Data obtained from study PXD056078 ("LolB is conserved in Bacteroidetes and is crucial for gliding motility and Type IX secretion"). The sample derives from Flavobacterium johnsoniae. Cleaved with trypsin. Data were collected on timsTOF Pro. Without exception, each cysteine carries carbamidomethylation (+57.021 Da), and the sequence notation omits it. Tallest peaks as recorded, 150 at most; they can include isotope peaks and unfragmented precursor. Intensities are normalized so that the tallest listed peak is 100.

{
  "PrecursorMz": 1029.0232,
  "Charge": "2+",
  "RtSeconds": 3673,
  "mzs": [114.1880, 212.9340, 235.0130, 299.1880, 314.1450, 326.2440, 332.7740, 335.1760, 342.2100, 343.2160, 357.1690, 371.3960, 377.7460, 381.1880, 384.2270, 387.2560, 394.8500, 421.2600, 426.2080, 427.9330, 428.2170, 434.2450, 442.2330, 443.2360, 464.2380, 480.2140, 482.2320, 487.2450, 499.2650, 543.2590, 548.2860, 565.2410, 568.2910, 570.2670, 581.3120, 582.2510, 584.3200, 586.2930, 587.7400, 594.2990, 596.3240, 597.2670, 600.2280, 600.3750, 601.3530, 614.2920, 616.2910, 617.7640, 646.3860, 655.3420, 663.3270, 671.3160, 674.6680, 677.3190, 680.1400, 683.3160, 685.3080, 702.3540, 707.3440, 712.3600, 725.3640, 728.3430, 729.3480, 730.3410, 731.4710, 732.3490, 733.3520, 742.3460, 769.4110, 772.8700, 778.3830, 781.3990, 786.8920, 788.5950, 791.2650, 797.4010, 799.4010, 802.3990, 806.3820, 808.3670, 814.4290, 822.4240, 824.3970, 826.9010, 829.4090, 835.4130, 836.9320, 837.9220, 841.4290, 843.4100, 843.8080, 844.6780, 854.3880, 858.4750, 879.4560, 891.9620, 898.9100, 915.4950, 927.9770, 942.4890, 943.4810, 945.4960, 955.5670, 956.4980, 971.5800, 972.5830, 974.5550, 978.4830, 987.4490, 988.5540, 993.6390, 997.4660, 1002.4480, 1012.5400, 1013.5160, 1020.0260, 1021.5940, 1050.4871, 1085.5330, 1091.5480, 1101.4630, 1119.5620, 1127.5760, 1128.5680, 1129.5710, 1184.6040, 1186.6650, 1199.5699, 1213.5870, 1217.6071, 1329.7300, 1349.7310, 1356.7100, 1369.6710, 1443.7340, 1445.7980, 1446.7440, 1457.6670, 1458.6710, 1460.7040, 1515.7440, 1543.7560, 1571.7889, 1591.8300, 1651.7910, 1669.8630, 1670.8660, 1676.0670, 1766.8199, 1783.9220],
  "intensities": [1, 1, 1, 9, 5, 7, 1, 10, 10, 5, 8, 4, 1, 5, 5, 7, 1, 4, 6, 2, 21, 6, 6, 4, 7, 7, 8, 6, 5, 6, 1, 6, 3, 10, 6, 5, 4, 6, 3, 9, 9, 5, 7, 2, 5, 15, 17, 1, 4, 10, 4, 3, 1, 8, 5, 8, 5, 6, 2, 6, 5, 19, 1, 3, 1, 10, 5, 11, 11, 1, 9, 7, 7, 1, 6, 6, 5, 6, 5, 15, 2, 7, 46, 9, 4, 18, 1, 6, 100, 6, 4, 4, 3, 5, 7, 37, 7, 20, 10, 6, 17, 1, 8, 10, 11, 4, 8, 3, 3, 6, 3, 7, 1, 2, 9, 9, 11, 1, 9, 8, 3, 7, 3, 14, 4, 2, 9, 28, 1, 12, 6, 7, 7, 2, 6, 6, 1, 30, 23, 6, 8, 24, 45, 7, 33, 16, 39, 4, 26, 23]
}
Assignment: GVAEAWNLPFNEELVLANA
Match confidence: possible
Lower-ranked matches: GVAEAWNLPFNEEIVLANA [possible]
Leucine and isoleucine cannot be told apart here.
Assignments for the leading candidate: y6+ 600.38, y10+ 1119.56, y12+ 1329.73, y13+ 1443.73, b5+ 428.22, b6+ 614.29, b7+ 728.34, b8+ 841.43, b10+ 1085.53, b11+ 1199.57, b13+ 1457.67, b8-NH3+ 824.40, b15-H2O+ 1651.79, a6+ 586.29, precursor-H2O++ 1020.03, int(LVL) 326.24, int(PFNEEL) 730.34, b7+ isotope 729.35, b13+ isotope 1458.67